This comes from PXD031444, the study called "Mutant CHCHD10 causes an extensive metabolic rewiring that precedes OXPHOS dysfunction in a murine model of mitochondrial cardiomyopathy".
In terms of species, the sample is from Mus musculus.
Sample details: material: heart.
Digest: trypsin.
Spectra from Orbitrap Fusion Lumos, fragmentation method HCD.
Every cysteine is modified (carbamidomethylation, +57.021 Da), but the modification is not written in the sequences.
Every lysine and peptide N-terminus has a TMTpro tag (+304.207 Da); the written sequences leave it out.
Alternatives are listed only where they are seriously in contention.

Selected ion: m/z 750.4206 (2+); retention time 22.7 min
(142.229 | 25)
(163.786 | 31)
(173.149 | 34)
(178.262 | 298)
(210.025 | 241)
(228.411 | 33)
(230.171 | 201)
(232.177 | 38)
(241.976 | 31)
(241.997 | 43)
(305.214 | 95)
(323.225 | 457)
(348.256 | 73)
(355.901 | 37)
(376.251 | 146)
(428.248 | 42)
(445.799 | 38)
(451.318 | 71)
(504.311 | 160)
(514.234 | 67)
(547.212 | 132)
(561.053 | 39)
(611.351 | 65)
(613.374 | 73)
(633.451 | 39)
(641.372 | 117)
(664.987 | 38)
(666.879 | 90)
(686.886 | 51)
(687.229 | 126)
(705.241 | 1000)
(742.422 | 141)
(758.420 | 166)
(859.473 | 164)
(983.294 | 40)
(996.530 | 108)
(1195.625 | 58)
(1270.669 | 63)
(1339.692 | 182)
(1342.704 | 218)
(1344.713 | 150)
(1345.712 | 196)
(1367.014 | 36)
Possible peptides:
1. AQHTFCK (99%)
PTMs: only the fixed ones
Molecular formula: C54[13C]14H108N14[15N]4O17S
Monoisotopic mass: 1498.8212 Da
Precursor error: +3.7 ppm
Bonds covered: 6 of 6
Protein: Centromere protein V (Cenpv, Q9CXS4)
Precursor neutral mass: 1498.827 Da
What each peak is: 305.214 tag ion | 348.256 a1 | 376.251 b1 | 451.318 y1 | 504.311 b2 | 611.351 y2 | 613.374 a3 | 641.372 b3 | 742.422 b4 | 758.420 y3 | 859.473 y4 | 996.530 y5